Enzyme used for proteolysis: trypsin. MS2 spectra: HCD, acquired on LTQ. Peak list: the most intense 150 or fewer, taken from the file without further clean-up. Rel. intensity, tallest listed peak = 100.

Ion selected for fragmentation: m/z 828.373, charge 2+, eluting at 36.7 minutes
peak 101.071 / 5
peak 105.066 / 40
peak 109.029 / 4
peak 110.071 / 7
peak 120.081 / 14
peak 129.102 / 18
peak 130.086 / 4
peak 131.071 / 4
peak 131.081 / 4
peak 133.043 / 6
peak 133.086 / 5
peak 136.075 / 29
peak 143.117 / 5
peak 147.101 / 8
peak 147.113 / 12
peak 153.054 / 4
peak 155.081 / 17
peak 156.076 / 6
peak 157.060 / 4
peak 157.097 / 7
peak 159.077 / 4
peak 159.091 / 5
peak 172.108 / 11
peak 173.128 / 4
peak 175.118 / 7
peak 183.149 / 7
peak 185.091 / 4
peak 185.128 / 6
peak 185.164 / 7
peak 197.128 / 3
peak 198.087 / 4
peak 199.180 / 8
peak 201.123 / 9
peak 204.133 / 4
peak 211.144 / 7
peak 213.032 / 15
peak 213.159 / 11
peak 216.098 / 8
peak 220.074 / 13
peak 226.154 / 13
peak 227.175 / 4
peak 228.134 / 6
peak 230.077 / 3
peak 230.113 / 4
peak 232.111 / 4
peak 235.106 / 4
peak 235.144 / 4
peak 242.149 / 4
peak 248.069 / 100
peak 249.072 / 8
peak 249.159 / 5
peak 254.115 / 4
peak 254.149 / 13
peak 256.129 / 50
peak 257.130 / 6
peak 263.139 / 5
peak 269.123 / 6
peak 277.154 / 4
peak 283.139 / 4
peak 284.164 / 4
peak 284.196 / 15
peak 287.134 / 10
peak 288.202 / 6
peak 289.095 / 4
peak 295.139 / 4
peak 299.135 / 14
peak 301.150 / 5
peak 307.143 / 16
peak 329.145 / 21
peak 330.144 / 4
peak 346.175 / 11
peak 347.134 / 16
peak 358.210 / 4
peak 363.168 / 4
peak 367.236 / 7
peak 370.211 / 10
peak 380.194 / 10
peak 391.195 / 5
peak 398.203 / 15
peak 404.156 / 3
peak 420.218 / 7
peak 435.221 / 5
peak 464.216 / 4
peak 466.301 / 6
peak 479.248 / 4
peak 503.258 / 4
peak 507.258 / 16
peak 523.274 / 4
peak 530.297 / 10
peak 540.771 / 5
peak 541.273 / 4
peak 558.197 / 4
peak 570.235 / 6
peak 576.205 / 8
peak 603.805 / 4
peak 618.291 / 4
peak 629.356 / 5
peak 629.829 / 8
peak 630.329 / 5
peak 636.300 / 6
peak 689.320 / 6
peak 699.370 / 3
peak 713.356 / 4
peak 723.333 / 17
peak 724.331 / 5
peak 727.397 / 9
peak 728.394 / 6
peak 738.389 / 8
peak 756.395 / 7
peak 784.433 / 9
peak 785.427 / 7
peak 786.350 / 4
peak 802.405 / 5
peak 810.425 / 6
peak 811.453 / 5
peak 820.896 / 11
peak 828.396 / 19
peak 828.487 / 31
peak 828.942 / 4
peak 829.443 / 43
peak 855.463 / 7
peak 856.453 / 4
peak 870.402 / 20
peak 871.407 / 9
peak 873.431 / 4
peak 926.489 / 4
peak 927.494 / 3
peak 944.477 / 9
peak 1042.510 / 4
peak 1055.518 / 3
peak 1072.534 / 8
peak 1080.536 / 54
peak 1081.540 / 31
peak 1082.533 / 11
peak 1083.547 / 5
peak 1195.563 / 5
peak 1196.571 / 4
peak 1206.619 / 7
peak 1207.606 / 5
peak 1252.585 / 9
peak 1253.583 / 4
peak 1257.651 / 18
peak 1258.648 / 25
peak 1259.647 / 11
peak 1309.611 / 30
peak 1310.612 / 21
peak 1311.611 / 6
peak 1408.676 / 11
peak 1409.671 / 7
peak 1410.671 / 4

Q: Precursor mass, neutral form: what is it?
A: A neutral mass of 1654.731 Da follows from (m/z − 1.00728) × 2.

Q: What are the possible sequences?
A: SC[+57.0215]VGGDPIFSESLC[+57.0215]K 0.99

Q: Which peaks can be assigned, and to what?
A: imm. F 120.081, y1-H2O 129.102, y1-NH3 130.086, imm. C(cam) 133.043, y1 147.113, a2 220.074, int(GGD) 230.077, b2 248.069, b2 iso1 249.072, y2 307.143, int(VGGD) 329.145, b3 347.134, int(PIF) 358.210, b4 404.156, y4 507.258, y9++ 540.771, y9++ iso1 541.273, b6-H2O 558.197, b6 576.205, y5-H2O 618.291, y5 636.300, y6 723.333, y6 iso1 724.331, b8 786.350, y7 870.402, y7 iso1 871.407, y9 1080.536, y9 iso1 1081.540, y10 1195.563, y10 iso1 1196.571, y11 1252.585, y11 iso1 1253.583, y12 1309.611, y12 iso1 1310.612, y12 iso2 1311.611, y13 1408.676, y13 iso1 1409.671, y13 iso2 1410.671

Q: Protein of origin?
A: DNA-directed RNA polymerase subunit beta (rpoB, P50546), residues 231 to 245; the same sequence is also encoded elsewhere (other genes: 1).

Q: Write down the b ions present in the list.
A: b2, b3, b4, b6 and b8.

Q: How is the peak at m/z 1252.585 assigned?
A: The peak at m/z 1252.585 comes from y11, that is, the last 11 residues (GDPIFSESLCK), charge 1+.

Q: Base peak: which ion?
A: m/z 248.069, ion b2, the first 2 residues (SC), charge 1+.